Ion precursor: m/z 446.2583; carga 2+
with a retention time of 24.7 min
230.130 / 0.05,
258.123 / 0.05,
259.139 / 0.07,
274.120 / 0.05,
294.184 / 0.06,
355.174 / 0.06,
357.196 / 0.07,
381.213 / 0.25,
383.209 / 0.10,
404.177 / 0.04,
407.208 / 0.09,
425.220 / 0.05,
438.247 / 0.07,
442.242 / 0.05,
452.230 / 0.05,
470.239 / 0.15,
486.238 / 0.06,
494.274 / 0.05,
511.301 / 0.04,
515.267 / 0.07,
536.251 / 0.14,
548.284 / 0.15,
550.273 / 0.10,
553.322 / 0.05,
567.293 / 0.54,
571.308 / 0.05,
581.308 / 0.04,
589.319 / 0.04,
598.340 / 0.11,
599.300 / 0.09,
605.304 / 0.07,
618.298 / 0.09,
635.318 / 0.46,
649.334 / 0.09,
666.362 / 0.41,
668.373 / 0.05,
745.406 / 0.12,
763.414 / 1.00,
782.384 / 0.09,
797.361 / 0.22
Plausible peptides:
1. KPVWSFK (0.99)
Modifications: none
Molecular formula: C45H66N10O9
Monoisotopic mass: 890.5014 Da
Share of listed intensity explained: 58%
Observed mass: 890.502 Da
Residues whose order the peaks leave open: none
Fragment assignments:
int. WS: 274.120
y2: 294.184
y3: 381.213
int. PVW: 383.209
int. PVWS: 470.239
b4-NH3: 494.274
b4: 511.301
y4-NH3: 550.273
y4: 567.293
b5-NH3: 581.308
b5: 598.340
y5-NH3: 649.334
y5: 666.362
b6: 745.406
y6: 763.414

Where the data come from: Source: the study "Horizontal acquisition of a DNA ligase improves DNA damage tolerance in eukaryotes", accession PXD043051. Sample species: Adineta vaga. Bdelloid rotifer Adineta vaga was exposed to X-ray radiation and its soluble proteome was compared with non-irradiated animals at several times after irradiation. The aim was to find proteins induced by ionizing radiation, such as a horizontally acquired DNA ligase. Sample details: material: whole animal soluble protein extract. The peptides result from digestion with trypsin. The instrument in this experiment was timsTOF Pro.